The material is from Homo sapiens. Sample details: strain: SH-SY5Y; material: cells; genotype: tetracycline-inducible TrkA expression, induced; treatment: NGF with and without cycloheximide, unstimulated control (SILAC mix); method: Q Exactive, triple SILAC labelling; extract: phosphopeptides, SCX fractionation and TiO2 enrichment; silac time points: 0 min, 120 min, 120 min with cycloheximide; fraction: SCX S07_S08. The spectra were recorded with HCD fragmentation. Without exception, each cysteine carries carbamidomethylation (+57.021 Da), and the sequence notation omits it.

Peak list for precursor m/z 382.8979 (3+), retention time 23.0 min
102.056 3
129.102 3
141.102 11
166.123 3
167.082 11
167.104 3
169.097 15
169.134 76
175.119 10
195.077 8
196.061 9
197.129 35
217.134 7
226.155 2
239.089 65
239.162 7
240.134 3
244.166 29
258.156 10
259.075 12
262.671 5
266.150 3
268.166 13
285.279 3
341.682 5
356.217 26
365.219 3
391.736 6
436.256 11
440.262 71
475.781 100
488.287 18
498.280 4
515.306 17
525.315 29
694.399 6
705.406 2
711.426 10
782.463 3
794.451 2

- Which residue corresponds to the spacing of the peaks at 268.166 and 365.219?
  Gap 97.053: proline (P), residue mass 97.053.

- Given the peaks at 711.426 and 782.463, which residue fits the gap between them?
  The spacing of 71.037 matches alanine (A), whose residue mass is 71.037.

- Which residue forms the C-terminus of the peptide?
  Arginine (R)

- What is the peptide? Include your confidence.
  PVAPAPVPSRR, 0.99

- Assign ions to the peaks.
  141.102 is AP-CO internal, 169.097 is AP internal, 169.134 is a2, 175.119 is y1, 197.129 is b2, 240.134 is APA internal, 258.156 is y4 2+, 266.150 is PAP internal, 268.166 is b3, 356.217 is y6 2+, 365.219 is b4, 391.736 is y7 2+, 436.256 is b5, 440.262 is y8 2+, 475.781 is y9 2+, 498.280 is y4-NH3, 515.306 is y4, 525.315 is y10 2+, 694.399 is y6-NH3, 711.426 is y6, 782.463 is y7

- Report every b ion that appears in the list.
  b2, b3, b4 and b5.

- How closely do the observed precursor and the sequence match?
  Calculation gives m/z 382.8963, hence an error of +4.3 ppm.

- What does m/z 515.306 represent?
  The peak at m/z 515.306 belongs to y4, i.e. the last 4 residues (PSRR), charge 1+.

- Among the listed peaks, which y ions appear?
  y1, y4, y6, y7, y8, y9 and y10.